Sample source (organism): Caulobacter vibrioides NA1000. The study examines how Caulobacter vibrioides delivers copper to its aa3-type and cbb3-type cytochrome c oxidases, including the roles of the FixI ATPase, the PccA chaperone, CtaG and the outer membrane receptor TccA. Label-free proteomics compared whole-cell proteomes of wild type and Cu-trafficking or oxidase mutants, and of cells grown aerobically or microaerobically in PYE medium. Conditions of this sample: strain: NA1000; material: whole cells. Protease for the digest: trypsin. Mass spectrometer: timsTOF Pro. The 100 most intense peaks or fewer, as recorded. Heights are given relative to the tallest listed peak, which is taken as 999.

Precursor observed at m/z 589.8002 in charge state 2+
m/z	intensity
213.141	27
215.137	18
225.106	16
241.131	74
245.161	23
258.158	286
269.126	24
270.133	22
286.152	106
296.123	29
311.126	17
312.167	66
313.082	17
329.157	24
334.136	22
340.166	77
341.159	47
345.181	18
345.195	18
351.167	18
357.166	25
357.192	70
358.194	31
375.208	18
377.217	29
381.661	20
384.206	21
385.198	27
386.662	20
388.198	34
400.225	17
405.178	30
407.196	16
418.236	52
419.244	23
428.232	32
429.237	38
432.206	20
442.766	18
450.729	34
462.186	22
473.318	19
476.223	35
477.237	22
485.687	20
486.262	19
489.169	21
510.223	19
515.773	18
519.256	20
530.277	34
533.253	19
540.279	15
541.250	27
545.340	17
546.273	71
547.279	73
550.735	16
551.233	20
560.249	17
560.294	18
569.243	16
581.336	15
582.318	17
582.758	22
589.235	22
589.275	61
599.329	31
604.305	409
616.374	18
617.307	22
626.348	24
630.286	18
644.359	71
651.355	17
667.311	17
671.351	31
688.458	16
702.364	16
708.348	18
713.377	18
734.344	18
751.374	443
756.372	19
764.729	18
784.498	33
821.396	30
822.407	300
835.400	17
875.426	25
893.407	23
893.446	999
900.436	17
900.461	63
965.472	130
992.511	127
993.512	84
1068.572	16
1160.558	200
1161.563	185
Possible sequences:
#1 WVAAFGEATAR, probability 99%
PTMs: none | Formula: C54H79N15O15 | Calculated monoisotopic mass: 1177.5880 Da | Intensity explained: 55% | Taxon: Caulobacter vibrioides | Neutral mass: 1177.586 Da | Residues the ladder does not order: A8-R11
Fragment annotation:
a2 258.158
b2 286.152
int(FGE) 334.136
b3 357.192
b3 iso1 358.194
y4-H2O 400.225
int(AFGE) 405.178
y4 418.236
y4 iso1 419.244
b4 428.232
y5 547.279
y6 604.305
y7-NH3 734.344
y7 751.374
y8 822.407
y9-H2O 875.426
y9 893.446
y10 992.511
y10 iso1 993.512